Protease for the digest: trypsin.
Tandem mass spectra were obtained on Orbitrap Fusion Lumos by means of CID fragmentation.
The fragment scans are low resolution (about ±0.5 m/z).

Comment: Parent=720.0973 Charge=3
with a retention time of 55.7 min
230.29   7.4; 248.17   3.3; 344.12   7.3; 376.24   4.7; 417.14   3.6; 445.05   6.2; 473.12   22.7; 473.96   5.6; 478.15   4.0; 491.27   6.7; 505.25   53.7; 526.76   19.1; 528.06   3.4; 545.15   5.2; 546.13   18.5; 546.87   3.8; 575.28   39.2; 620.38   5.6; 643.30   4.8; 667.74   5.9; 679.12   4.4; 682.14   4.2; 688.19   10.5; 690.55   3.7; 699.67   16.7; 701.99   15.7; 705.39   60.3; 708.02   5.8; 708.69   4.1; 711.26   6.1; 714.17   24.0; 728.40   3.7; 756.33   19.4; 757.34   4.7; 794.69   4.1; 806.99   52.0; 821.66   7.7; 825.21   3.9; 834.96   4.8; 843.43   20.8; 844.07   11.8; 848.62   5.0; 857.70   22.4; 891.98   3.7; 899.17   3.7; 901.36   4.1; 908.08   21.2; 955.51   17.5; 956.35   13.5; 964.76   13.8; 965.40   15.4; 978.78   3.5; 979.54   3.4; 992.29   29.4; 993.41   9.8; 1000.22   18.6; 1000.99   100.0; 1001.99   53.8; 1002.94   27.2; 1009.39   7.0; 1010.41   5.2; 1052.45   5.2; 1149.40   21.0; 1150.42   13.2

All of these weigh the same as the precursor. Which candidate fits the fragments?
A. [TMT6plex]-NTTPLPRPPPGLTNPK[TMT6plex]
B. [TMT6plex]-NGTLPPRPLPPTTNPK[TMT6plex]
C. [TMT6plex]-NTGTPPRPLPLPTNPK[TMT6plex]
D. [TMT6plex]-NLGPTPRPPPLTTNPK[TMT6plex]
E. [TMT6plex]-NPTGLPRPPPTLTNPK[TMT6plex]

[TMT6plex]-NTTPLPRPPPGLTNPK[TMT6plex], option A.

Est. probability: 99%
Identified fragments:
505.25	b7++
806.99	y13++
575.28	y9++
992.29	b7-NH3+
714.17	precursor-H2O+++
473.12	y2+
857.70	y14++
908.08	y15++
1149.40	y9+
843.43	b14++
756.33	b5+
526.76	y8++
546.13	b3+
955.51	y7+
701.99	y11++
956.35	y7+ isotope
1150.42	y9+ isotope
688.19	y4+
993.41	b7-NH3+ isotope
344.12	b1+
1009.39	b7+
445.05	b2+
473.96	y2+ isotope
1010.41	b7+ isotope
1052.45	y8+
643.30	b4+
376.24	y1+
757.34	b5+ isotope
478.15	y7++
891.98	b15++
417.14	a2+
528.06	b3-H2O+